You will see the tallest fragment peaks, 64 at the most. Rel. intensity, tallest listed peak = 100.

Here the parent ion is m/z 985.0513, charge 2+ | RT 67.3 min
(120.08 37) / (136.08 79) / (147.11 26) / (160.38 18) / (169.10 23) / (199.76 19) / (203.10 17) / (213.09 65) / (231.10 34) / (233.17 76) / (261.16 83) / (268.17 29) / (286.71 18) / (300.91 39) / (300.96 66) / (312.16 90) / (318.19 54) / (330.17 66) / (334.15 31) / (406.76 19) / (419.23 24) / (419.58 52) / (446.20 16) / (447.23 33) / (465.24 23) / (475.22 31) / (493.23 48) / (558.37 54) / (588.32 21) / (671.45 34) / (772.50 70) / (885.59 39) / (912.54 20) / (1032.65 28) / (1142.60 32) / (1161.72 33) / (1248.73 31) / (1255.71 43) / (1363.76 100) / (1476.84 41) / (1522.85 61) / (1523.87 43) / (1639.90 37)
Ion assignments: 147.11: y1 +K, 558.37: y5, 671.45: y6 +L, 772.50: y7 +T, 885.59: y8 +I, 1032.65: y9 +F, 1248.73: y11 +SE, 1363.76: y12 +D, 1476.84: y13 +I, 1639.90: y14 +Y, 231.10: b2 +ET, 330.17: b3 +V, 493.23: b4 +Y, 213.09: b2-H2O, 312.16: b3-H2O, 475.22: b4-H2O, 203.10: a2, 465.24: a4, 233.17: int FI-CO, 261.16: int FI, 120.08: imm F, 136.08: imm Y
Proposed sequence: ETVYIDSEFITLGQLLK [90%]
Modifications: none; Molecular formula: C91H145N19O29; Calculated monoisotopic mass: 1968.0456 Da; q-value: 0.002; Protein match: S4 domain-containing protein YaaA (yaaA, A0AAW9JVV7); Location: 3-19

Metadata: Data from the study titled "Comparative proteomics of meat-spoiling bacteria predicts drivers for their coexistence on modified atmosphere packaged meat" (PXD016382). Sample details: material: bacterial cells; medium: meat simulation medium; time: exponential growth phase. The digesting enzyme was trypsin. The peptide ions were fragmented by HCD; the mass spectrometer was Q Exactive HF-X.